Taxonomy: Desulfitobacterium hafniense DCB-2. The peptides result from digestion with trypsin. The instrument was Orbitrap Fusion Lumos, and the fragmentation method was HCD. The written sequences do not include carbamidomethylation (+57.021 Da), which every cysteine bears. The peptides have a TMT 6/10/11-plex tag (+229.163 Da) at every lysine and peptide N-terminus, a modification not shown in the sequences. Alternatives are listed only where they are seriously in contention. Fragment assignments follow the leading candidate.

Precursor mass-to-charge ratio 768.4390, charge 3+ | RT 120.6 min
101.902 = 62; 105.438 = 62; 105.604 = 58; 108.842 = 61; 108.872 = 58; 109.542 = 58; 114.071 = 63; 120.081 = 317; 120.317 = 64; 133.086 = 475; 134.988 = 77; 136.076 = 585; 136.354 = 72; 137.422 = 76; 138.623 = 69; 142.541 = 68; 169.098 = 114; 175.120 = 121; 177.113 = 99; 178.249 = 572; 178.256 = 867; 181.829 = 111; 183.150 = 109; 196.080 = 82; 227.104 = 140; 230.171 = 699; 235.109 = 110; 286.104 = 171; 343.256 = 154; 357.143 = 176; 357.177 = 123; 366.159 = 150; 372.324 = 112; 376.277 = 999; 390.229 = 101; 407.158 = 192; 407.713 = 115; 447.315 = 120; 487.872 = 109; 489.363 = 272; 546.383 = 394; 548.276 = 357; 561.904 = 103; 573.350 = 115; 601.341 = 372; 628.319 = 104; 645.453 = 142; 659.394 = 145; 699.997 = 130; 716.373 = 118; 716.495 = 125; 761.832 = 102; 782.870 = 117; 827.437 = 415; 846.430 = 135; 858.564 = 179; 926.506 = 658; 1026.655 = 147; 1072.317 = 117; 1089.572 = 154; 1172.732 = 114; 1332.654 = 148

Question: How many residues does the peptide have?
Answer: 18 residues.

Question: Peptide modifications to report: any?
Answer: None to report.

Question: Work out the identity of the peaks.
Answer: y1 376.277, y2 489.363, y3 546.383, y4 645.453, y5 716.495, y7 858.564, b3 601.341, b5 827.437, b6 926.506, b7 1089.572, b10 1332.654, a3 573.350, int. AGDI 357.177, int. YAGD 407.158, immonium Y 136.076, intact tag 230.171

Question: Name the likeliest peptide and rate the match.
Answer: EEIPEVYAGDIAAAVGLK
ID confidence: 99%

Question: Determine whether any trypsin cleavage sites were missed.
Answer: No site was missed.

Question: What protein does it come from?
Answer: Elongation factor G (fusA, B8G1W3), residues 363 to 380.

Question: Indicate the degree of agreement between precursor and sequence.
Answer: From the calculated m/z, 768.4348, an error of +5.4 ppm follows.